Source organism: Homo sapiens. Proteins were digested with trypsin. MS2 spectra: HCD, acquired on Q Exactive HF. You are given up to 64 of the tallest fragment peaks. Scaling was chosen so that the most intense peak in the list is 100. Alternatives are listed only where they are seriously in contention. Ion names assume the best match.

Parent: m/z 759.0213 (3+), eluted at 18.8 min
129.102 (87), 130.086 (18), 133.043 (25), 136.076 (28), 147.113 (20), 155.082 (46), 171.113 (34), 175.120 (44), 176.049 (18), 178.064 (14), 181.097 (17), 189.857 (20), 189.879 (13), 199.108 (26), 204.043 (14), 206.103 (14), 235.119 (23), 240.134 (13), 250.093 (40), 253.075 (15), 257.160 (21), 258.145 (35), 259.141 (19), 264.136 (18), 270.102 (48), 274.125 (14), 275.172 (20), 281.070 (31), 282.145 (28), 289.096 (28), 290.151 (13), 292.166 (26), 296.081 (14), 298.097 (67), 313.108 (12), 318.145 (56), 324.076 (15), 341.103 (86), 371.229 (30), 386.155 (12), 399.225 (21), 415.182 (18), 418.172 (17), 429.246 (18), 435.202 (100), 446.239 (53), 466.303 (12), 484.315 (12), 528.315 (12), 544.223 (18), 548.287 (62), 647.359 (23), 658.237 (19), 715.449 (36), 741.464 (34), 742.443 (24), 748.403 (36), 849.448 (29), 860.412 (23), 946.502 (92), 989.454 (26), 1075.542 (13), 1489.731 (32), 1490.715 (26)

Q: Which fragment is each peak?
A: 147.113 -> y1 +K, 275.172 -> y2 +Q, 435.202 -> y3 +C[+57.0215], 548.287 -> y4 +I, 647.359 -> y5 +V, 748.403 -> y6 +T, 849.448 -> y7 +T, 946.502 -> y8 +P, 1075.542 -> y9 +E, 1489.731 -> y13, 204.043 -> b1 +[+43.0058]-C[+57.0215], 341.103 -> b2 +H, 658.237 -> b5 +PGY, 129.102 -> y1-H2O, 130.086 -> y1-NH3, 257.160 -> y2-H2O, 258.145 -> y2-NH3, 418.172 -> y3-NH3, 176.049 -> a1, 313.108 -> a2, 318.145 -> internal-PGY, 399.225 -> internal-PTTV, 415.182 -> internal-PTTD, 446.239 -> internal-PGYK, 544.223 -> internal-PTTDE, 133.043 -> imm C(cam), 136.076 -> imm Y

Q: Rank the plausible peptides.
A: [+43.0058]-C[+57.0215]HPGYKPTTDEPTTVIC[+57.0215]QK (prob. 90%)

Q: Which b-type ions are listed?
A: b1, b2 and b5.

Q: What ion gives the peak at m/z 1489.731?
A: m/z: 1489.731 | Ion: y13 | Description: the last 13 residues (PTTDEPTTVICQK), charge 1+

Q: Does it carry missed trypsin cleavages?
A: No site was missed.

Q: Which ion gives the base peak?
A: At m/z 435.202 the ion is y3, which denotes the last 3 residues (CQK), charge 1+.